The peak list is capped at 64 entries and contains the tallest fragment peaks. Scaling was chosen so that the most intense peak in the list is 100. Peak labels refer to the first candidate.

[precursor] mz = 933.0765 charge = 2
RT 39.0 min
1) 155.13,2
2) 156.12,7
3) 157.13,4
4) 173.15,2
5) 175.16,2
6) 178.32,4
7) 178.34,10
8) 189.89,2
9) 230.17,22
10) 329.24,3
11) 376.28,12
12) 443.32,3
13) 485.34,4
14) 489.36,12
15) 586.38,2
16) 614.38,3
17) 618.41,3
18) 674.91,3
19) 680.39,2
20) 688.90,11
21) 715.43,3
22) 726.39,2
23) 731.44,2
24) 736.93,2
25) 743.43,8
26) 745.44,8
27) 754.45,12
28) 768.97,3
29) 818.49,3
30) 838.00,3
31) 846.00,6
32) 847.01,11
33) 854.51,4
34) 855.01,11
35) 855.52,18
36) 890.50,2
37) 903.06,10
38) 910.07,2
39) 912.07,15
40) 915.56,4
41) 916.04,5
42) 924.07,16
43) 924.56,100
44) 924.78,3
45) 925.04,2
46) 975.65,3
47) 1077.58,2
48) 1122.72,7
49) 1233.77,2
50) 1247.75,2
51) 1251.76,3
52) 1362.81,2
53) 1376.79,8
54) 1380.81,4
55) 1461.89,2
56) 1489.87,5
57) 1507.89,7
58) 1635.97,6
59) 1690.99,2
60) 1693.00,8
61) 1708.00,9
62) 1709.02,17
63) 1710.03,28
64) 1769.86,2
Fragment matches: y1 (376.28) | y2 (489.36) | y3 (618.41) | y4 (975.65) | y5 (1122.72) | y6 (1251.76) | y7 (1380.81) | y8++ (768.97) | b1 (329.24) | b2 (485.34) | b3 (614.38) | b4 (743.43) | b5 (890.50) | b6 (1247.75) | b7 (1376.79) | b7++ (688.90) | b8 (1489.87) | b8++ (745.44) | y6-H2O (1233.77) | y7-H2O (1362.81) | b4-NH3 (726.39) | b7-NH3++ (680.39) | b8-NH3++ (736.93) | a3 (586.38) | a4 (715.43) | a8 (1461.89) | parent-H2O++ (924.07) | parent-NH3++ (924.56) | tag ion (230.17)
Possible peptides:
1. (+229.16)-VREEFK(+229.16)ELK(+229.16) (99%)
PTMs: a TMT 6/10/11-plex tag on the N-terminus, a TMT 6/10/11-plex tag on K6 and a TMT 6/10/11-plex tag on K9 | Error: -0.3 ppm | Matched intensity: 53% | Protein: Prelamin-A/C (LMNA, P02545) | Residues: 109-117 | Organism: Homo sapiens | Order not shown by the fragments: none

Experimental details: The sample under study is from Homo sapiens. Conditions of this sample: material: cultured cells. Enzyme used for proteolysis: trypsin. Spectra were acquired by HCD fragmentation; the instrument was Orbitrap Fusion Lumos.